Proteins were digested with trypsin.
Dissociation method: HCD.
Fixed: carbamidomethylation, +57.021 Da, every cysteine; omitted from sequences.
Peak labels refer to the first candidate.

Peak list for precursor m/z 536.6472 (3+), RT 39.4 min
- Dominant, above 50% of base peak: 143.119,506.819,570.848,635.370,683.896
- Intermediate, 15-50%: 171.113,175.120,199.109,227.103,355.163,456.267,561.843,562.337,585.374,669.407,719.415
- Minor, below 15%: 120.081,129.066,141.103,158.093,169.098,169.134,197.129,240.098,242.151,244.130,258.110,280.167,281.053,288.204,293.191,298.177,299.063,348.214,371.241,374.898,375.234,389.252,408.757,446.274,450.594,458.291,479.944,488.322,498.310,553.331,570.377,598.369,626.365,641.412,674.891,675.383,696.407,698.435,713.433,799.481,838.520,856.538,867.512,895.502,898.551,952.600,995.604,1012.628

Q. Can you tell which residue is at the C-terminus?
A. R, arginine.

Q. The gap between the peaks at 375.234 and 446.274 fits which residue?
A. With a residue mass of 71.037, alanine (A) matches the gap of 71.040.

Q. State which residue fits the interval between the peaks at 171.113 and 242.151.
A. Gap 71.038: alanine (A), residue mass 71.037.

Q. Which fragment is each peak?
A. 175.120 [y(1) +R] | 288.204 [y(2) +L] | 375.234 [y(3) +S] | 446.274 [y(4) +A] | 408.757 [y(7)^2+ +TLR] | 458.291 [y(8)^2+ +V] | 1012.628 [y(9) +P] | 506.819 [y(9)^2+] | 570.848 [y(10)^2+ +Q] | 635.370 [y(11)^2+ +E] | 683.896 [y(12)^2+ +P] | 456.267 [y(12)^3+] | 719.415 [y(13)^2+ +A] | 479.944 [y(13)^3+] | 171.113 [b(2) +GL] | 242.151 [b(3) +A] | 158.093 [y(1)-17] | 698.435 [y(6)-17] | 799.481 [y(7)-17] | 898.551 [y(8)-17] | 995.604 [y(9)-17] | 498.310 [y(9)-17^2+] | 561.843 [y(10)-18^2+] | 562.337 [y(10)-17^2+] | 626.365 [y(11)-18^2+] | 674.891 [y(12)-18^2+] | 675.383 [y(12)-17^2+] | 143.119 [a(2)] | 141.103 [internal-AP-28] | 169.098 [internal-AP] | 169.134 [internal-PV-28] | 197.129 [internal-PV] | 199.109 [internal-PE-28] | 227.103 [internal-PE] | 240.098 [internal-EQ-18] | 258.110 [internal-EQ] | 280.167 [internal-PVT-18] | 298.177 [internal-PVT] | 355.163 [internal-PEQ] | 371.241 [internal-TLR]

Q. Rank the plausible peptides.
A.
  GLAPEQPVTLRASLR: secure